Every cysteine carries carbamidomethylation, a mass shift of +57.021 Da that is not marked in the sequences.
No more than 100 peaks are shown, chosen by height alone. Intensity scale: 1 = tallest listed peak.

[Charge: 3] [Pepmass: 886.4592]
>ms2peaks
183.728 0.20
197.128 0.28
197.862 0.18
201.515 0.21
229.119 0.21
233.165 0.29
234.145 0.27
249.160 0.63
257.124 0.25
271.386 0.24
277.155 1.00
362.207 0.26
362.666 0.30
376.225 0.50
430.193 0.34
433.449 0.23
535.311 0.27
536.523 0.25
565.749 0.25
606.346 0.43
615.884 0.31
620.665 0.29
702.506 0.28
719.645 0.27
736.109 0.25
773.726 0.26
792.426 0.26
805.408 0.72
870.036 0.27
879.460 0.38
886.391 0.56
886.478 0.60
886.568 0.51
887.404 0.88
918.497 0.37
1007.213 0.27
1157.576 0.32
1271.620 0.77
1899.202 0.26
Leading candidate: LYVISDNIIQQVNFMSWASTLSK [99%]
Modifications: none
Mass error: -0.5 ppm
Intensity explained: 45%
Backbone bonds with an ion: 11 of 22
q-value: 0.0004
Source protein: Nucleoporin NUP82 (NUP82, P40368)
Protein positions: 373-395
Observed mass: 2656.356 Da
Order taken from the database: L1-Y2, I4-N7, I9-V12, F14-M15, S19-L21, S22-K23
Peak assignments: 234.15 = y2, 249.16 = a2, 257.12 = internal QQ, 277.16 = b2, 376.23 = b3, 430.19 = internal ISDN, 535.31 = y5, 606.35 = y6, 792.43 = y7, 805.41 = b7, 879.46 = y8, 918.50 = b8, 1157.58 = y10, 1271.62 = y11

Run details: Organism: Saccharomyces cerevisiae. Enzyme: trypsin. Acquired on Orbitrap Fusion Lumos. Charge deconvolution was applied to those fragments whose charge was readable.